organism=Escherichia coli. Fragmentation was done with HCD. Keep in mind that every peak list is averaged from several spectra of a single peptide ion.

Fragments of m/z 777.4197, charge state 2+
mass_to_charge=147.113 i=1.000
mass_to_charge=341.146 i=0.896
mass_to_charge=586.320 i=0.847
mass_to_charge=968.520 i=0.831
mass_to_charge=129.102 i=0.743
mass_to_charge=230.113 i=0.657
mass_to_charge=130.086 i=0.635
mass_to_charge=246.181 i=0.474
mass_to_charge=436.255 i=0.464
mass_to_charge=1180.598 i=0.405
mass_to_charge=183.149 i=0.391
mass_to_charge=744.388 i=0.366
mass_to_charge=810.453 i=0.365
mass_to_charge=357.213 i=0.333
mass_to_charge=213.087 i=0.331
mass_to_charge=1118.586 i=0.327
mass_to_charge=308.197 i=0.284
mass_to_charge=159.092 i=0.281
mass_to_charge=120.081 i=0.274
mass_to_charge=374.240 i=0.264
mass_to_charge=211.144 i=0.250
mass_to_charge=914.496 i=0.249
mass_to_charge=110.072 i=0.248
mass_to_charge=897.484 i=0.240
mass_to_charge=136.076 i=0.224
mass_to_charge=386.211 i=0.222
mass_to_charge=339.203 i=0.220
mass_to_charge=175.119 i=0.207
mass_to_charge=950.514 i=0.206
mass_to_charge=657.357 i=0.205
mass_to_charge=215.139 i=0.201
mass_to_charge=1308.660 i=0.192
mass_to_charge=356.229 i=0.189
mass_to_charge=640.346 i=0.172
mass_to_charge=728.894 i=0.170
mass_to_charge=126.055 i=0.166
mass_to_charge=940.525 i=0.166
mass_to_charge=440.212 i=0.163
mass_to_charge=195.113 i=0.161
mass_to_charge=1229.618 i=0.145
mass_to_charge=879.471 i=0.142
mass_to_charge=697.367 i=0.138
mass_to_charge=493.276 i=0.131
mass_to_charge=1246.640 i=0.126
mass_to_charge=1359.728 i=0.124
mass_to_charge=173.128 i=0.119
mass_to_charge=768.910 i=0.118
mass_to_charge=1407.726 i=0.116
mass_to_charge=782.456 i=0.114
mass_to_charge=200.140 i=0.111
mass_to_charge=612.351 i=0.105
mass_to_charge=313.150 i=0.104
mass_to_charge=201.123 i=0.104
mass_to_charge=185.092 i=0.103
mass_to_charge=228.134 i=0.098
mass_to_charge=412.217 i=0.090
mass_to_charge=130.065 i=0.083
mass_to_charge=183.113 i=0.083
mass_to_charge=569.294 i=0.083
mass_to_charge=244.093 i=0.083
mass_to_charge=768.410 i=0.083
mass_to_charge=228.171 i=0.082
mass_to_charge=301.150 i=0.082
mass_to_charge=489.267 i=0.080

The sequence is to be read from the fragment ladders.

For the precursor at m/z 777.4197 in charge state 2+, the neutral mass is 1552.825 Da.

We read the y series from the C-terminus, starting from water plus a proton (19.018):
y1 147.113: +128.095 = K
y2 246.181: +99.068 = V
y3 374.240: +128.059 = Q
y4 489.267: +115.027 = D
y5 586.320: +97.053 = P
y6 657.357: +71.037 = A
y7 744.388: +87.031 = S
y9 914.496: +170.108 = a gap consistent with A + V, or G + L/I
y11 1118.586: +204.090 = a gap consistent with F + G
y12 1246.640: +128.054 = Q
y13 1359.728: +113.088 = L/I
Difference between MH+ and the last y ion: 194.10 = a mass that would fit P + P

With a proton (1.007) as the starting point, the b ladder from the N-terminus reads:
b2 195.113: +194.106 = a mass that would fit P + P
b3 308.197: +113.084 = L/I
b4 436.255: +128.058 = Q
b5 493.276: +57.021 = G
b6 640.346: +147.070 = F
b7 697.367: +57.021 = G
b8 810.453: +113.086 = L/I
b9 897.484: +87.031 = S
b10 968.520: +71.036 = A
b12 1180.598: +212.078 = a gap consistent with D + P
b13 1308.660: +128.062 = Q
b14 1407.726: +99.066 = V
Final b -> MH+ less water: 128.10 = K

The steps fix (194.106 Da)LQGFGLSAPDQVK, where a mass stands for residues that they leave open. L is written for L/I.

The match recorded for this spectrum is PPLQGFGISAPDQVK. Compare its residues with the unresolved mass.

Gap 194.106 -> PP (194.106)
Its calculated mass is 1552.825 Da, and the precursor gives 1552.825.

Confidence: 0.99
Labelled peaks: 120.081 imm(F); 129.102 y1-H2O+; 130.086 y1-NH3+; 147.113 y1+; 173.128 int(IS-CO); 183.113 int(IS-H2O); 183.149 int(PL-CO); 185.092 int(PD-CO); 195.113 b2+; 200.140 int(QV-CO); 201.123 int(IS); 211.144 int(PL); 213.087 int(PD); 228.134 int(QV); 228.171 y2-H2O+; 244.093 int(DQ); 246.181 y2+; 308.197 b3+; 339.203 int(PLQ); 341.146 int(PDQ); 356.229 y3-H2O+; 357.213 y3-NH3+; 374.240 y3+; 436.255 b4+; 440.212 int(PDQV); 489.267 y4+; 493.276 b5+; 569.294 y5-NH3+; 586.320 y5+; 612.351 a6+; 640.346 b6+; 657.357 y6+; 697.367 b7+; 728.894 y14++; 744.388 y7+; 768.410 prec-H2O++; 768.910 prec-NH3++; 782.456 a8+; 810.453 b8+; 879.471 b9-H2O+; 897.484 b9+; 914.496 y9+; 940.525 a10+; 950.514 b10-H2O+; 968.520 b10+; 1118.586 y11+; 1180.598 b12+; 1229.618 y12-NH3+; 1246.640 y12+; 1308.660 b13+; 1359.728 y13+; 1407.726 b14+